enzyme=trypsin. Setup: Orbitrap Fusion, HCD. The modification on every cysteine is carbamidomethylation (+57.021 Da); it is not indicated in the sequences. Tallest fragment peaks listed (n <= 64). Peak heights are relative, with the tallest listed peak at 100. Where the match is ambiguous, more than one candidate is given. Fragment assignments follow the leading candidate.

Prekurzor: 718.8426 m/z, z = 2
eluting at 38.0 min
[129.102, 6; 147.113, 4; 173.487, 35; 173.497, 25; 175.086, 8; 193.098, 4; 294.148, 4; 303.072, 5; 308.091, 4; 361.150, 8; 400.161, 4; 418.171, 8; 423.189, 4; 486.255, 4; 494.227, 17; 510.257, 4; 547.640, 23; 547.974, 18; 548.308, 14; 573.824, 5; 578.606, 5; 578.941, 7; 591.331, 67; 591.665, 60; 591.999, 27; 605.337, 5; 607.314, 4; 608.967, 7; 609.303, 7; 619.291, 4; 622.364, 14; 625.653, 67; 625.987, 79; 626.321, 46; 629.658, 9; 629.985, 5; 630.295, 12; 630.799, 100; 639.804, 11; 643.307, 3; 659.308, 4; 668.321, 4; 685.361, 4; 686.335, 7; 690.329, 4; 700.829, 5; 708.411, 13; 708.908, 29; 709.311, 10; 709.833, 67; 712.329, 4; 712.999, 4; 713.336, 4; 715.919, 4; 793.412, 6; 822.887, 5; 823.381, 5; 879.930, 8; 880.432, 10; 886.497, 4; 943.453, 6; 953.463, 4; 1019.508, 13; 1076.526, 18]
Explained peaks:
147.113 → y1
294.148 → y2
423.189 → y3
494.227 → y4
607.314 → y5
793.412 → y7
1019.508 → y9
510.257 → y9^2+
1076.526 → y10
639.804 → y11^2+
668.321 → y12^2+
361.150 → b3
418.171 → b4
943.453 → b9
129.102 → y1-H2O
630.799 → y11-H2O^2+
659.308 → y12-H2O^2+
400.161 → b4-H2O
709.833 → prec-H2O^2+
Rank 1: TGW[+15.9949]GPESVIAEM[+15.9949]K
Reliability: 0.90
Modified residues: oxidation on W3 and oxidation on M12; Mass error: +3.7 ppm; Explained intensity: 29%; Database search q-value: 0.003